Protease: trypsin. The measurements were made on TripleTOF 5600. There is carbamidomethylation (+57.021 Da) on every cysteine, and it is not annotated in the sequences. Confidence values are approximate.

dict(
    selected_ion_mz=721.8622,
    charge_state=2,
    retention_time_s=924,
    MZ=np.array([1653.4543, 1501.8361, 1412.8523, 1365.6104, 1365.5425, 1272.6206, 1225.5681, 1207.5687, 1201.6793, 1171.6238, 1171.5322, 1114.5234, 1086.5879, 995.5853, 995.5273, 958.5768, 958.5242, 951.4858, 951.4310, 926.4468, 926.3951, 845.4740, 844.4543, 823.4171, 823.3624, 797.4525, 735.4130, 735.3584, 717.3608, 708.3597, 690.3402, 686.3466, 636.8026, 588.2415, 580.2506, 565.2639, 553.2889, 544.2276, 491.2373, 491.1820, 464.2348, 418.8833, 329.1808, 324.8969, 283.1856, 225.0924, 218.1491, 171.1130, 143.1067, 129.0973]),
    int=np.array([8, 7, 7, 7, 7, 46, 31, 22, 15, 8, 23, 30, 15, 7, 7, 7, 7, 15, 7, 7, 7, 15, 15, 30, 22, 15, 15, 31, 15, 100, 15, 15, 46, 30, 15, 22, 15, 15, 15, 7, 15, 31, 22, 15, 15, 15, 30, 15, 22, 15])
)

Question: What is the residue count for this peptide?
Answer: Length: 13 residues.

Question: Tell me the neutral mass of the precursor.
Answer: The m/z less the proton mass (1.00728), all multiplied by 2, is 1441.710 Da.

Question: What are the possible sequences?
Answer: AVTGYKDPYTEAK (confidence 99%)

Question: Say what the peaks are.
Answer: 708.3597 is y6, 1272.6206 is y11, 636.8026 is y11²⁺, 735.3584 is b7, 1225.5681 is b11, 218.1491 is y2, 1114.5234 is y9, 329.1808 is b4, 1207.5687 is b11-H2O, 171.1130 is b2, 686.3466 is y12²⁺, 690.3402 is y6-H2O, 717.3608 is b7-H2O, 951.4858 is y8

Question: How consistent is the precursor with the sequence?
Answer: That is an error of +0.6 ppm, since the calculated m/z is 721.8617.